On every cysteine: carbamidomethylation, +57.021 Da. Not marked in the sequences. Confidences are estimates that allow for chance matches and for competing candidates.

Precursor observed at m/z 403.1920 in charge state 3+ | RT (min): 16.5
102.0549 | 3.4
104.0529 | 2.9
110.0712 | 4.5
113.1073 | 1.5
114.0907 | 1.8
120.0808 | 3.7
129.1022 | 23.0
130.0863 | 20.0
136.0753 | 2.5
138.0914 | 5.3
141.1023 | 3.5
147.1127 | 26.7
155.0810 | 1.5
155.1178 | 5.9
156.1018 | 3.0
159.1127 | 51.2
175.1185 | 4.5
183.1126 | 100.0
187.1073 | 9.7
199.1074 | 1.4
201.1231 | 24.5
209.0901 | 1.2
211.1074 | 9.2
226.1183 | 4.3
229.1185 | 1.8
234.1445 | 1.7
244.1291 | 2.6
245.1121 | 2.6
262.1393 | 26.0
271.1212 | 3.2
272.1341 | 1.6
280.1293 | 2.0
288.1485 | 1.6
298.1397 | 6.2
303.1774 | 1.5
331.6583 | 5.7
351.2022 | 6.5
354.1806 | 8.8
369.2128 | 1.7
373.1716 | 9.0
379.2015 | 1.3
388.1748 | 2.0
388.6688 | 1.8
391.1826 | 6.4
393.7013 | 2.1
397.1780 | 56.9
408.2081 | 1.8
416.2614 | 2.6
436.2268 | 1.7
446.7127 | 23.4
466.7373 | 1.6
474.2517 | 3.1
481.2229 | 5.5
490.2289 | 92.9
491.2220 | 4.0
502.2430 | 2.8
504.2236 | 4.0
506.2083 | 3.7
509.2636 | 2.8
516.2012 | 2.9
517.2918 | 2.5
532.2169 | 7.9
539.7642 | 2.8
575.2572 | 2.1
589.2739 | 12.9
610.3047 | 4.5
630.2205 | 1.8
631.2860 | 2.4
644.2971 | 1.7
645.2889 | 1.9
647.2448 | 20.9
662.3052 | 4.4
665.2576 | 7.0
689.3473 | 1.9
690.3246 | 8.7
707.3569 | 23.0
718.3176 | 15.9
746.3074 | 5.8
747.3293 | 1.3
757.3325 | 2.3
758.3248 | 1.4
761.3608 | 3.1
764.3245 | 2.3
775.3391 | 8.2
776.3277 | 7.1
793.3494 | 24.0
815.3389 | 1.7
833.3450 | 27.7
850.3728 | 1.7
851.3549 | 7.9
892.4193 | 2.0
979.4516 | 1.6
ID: EVSVMRDEDK (0.99)
Elemental formula: C48H82N14O20S
Calculated mass: 1206.5551 Da
Explained intensity: 58%
Bond coverage: 9 of 9
Order taken from the database: none
Annotated peaks:
- 102.0549: a1
- 104.0529: imm. M
- 129.1022: y1-H2O
- 130.0863: y1-NH3
- 147.1127: y1
- 159.1127: int VS-CO
- 187.1073: int VS
- 201.1231: a2
- 211.1074: b2-H2O
- 229.1185: b2
- 244.1291: y2-H2O
- 245.1121: y2-NH3
- 262.1393: y2
- 272.1341: int RD
- 288.1485: int MR
- 298.1397: b3-H2O
- 331.6583: y5(2+)
- 373.1716: y3-H2O
- 388.1748: y6-H2O(2+)
- 388.6688: y6-NH3(2+)
- 391.1826: y3
- 397.1780: y6(2+)
- 446.7127: y7(2+)
- 474.2517: int SVMR
- 481.2229: y8-H2O(2+)
- 490.2289: y8(2+)
- 502.2430: int VMRD
- 506.2083: y4
- 516.2012: int RDED
- 532.2169: int MRDE
- 539.7642: y9(2+)
- 644.2971: y5-H2O
- 645.2889: y5-NH3
- 662.3052: y5
- 775.3391: y6-H2O
- 776.3277: y6-NH3
- 793.3494: y6
- 892.4193: y7
- 979.4516: y8

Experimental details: Conditions of this sample: run type: standard; material: synthetic tryptic peptide pool. Acquisition details: instrument Orbitrap Fusion ETD, fragmentation HCD. Source: synthetic peptides.